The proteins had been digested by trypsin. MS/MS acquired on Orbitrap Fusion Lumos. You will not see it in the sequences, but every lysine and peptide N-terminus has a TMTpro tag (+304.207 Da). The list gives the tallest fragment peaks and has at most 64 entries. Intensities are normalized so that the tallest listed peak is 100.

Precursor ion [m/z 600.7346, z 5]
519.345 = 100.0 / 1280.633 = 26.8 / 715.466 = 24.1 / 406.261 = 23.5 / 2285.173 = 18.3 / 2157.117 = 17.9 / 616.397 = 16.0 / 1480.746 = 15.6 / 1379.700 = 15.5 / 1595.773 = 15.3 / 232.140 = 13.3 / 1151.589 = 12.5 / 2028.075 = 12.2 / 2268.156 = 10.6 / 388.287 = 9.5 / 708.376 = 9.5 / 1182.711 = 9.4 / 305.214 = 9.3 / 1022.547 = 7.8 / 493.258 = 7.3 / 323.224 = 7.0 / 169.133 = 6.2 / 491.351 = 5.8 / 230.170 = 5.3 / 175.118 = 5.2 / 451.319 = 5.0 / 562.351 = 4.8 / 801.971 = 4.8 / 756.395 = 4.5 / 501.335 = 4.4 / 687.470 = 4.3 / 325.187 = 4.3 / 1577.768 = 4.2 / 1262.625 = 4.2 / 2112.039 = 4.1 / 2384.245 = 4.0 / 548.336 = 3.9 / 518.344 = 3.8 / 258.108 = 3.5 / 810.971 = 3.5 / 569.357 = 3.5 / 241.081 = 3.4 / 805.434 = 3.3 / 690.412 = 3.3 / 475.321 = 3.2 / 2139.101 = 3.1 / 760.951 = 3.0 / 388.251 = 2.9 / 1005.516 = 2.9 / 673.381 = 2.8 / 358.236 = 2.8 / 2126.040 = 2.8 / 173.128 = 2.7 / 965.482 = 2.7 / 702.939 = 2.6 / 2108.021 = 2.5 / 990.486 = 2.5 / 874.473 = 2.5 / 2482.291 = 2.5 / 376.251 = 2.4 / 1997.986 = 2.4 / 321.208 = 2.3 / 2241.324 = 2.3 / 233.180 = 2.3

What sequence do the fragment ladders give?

Precursor neutral mass is 2998.637 Da (m/z 600.7346, charge state 5+).

The y ions, taken from the C-terminus, build up from water plus a proton (19.018):
y1 175.118: +156.100 = R
y2 232.140: +57.022 = G
y(n) 708.376: +476.236 = a stretch that the mass alone does not identify
y(n) 1022.547: +314.171 = a stretch that the mass alone does not identify
y(n) 1151.589: +129.042 = E
y(n) 1280.633: +129.044 = E
y(n) 1379.700: +99.067 = V
y(n) 1480.746: +101.046 = T
y(n) 1595.773: +115.027 = D
y(n) 2028.075: +432.302 = K(+304.21)
y(n) 2157.117: +129.042 = E
y(n) 2285.173: +128.056 = Q
y(n) 2384.245: +99.072 = V
From: last y ion; to: whole peptide (MH+); difference: 615.40 = a stretch that the mass alone does not identify

Starting from a proton (1.007), the b series reads from the N-terminus:
b1 406.261: +405.254 = T with the terminal +304.21
b2 519.345: +113.084 = L/I
b3 616.397: +97.052 = P
b4 715.466: +99.069 = V

Combined: TLPVQEKDTVEE[314.171 Da][476.236 Da]GR. These steps give only the mass of each gap. Read L as L or I.

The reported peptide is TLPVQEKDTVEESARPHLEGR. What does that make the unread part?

314.171: SAR, 314.170 by calculation
476.236: PHLE, 476.238 by calculation
Calculated mass 2998.633 Da; observed 2998.637 Da.

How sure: 99%
Ion assignments: 175.118 (y1+) | 232.140 (y2+) | 258.108 (internal QE) | 305.214 (cleaved tag) | 325.187 (internal PVQ) | 406.261 (b1+) | 491.351 (a2+) | 501.335 (b2-H2O+) | 519.345 (b2+) | 548.336 (internal KD) | 562.351 (internal EK) | 616.397 (b3+) | 687.470 (a4+) | 690.412 (internal QEK) | 702.939 (b7++) | 708.376 (y6+) | 715.466 (b4+) | 801.971 (b9-H2O++) | 805.434 (internal QEKD) | 810.971 (b9++) | 1005.516 (y9-NH3+) | 1022.547 (y9+) | 1151.589 (y10+) | 1262.625 (y11-H2O+) | 1280.633 (y11+) | 1379.700 (y12+) | 1480.746 (y13+) | 1577.768 (y14-H2O+) | 1595.773 (y14+) | 2028.075 (y15+) | 2139.101 (y16-H2O+) | 2157.117 (y16+) | 2268.156 (y17-NH3+) | 2285.173 (y17+) | 2384.245 (y18+)